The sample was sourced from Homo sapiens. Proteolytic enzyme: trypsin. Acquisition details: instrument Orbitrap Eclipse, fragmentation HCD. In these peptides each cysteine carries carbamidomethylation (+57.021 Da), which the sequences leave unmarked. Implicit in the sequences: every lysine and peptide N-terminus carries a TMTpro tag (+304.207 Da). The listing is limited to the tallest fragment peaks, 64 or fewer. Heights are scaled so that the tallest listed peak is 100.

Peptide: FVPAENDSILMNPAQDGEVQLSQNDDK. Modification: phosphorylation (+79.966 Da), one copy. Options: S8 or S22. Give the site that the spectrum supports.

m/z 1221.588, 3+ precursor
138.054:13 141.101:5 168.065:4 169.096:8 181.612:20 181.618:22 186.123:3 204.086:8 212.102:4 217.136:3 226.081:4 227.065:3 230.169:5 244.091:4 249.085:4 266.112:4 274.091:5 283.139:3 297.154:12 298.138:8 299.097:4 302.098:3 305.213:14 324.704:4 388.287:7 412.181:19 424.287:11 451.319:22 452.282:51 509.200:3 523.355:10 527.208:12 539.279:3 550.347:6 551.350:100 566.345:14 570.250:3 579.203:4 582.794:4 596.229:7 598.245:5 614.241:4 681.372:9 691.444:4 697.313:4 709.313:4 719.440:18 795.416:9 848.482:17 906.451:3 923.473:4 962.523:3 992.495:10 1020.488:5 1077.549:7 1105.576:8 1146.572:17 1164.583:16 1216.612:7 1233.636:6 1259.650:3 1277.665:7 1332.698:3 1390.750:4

S22 is the modified position, so the peptide reads FVPAENDSILMNPAQDGEVQLS(+79.97)QNDDK. Looking at b(8) at 1164.583, b(9) at 1277.665 and b(10) at 1390.750, the match is with S22, not with S8.

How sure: 99%
Interpreted peaks:
- 141.101: int PA-CO
- 169.096: int PA
- 212.102: int NP
- 226.081: int EN-H2O
- 244.091: int EN
- 283.139: int NPA
- 297.154: int PAQ
- 298.138: int PAE
- 302.098: int DGE
- 305.213: tag ion
- 412.181: int PAEN
- 424.287: a(1)
- 451.319: y(1)
- 452.282: b(1)
- 523.355: a(2)
- 527.208: int PAEND
- 551.350: b(2)
- 566.345: y(2)
- 598.245: int PAQDGE
- 614.241: int PAENDS
- 681.372: y(3)
- 691.444: a(4)
- 719.440: b(4)
- 795.416: y(4)
- 848.482: b(5)
- 906.451: y(5)-NH3
- 923.473: y(5)
- 962.523: b(6)
- 992.495: y(6)-H3PO4
- 1077.549: b(7)
- 1105.576: y(7)-H3PO4
- 1146.572: b(8)-H2O
- 1164.583: b(8)
- 1233.636: y(8)-H3PO4
- 1259.650: b(9)-H2O
- 1277.665: b(9)
- 1332.698: y(9)-H3PO4
- 1390.750: b(10)